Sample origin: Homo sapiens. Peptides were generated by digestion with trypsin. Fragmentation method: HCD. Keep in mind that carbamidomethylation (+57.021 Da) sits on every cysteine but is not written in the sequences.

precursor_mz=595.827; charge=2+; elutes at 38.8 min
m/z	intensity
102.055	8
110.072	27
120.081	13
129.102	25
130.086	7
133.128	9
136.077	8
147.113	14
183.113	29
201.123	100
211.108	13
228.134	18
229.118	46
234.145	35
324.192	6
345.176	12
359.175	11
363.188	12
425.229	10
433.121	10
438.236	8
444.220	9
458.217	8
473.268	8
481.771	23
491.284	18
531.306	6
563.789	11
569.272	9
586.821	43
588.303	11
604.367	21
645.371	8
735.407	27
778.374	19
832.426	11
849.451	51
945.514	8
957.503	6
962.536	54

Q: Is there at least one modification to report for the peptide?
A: No modification to report.

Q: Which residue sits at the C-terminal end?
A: K, lysine.

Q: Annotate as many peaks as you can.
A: 147.113 y1, 234.145 y2, 363.188 y3, 491.284 y4, 604.367 y5, 735.407 y6, 849.451 y7, 425.229 y7++, 962.536 y8, 481.771 y8++, 531.306 y9++, 229.118 b2, 957.503 b8, 129.102 y1-H2O, 130.086 y1-NH3, 345.176 y3-H2O, 473.268 y4-H2O, 832.426 y7-NH3, 945.514 y8-NH3, 211.108 b2-H2O, 324.192 b3-H2O, 438.236 b4-H2O, 569.272 b5-H2O, 102.055 a1, 201.123 a2, 586.821 precursor-H2O++, 228.134 internal LN, 359.175 internal LNM

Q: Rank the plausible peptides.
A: EVLNMLKESK
Match confidence: secure, 99%

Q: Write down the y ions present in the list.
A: y1, y2, y3, y4, y5, y6, y7, y8 and y9.

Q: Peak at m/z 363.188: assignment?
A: The ion observed at m/z 363.188 is y3. It represents the last 3 residues (ESK), charge 1+.

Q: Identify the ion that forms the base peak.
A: At m/z 201.123 the ion is a2, which denotes the first 2 residues (EV), charge 1+, minus CO.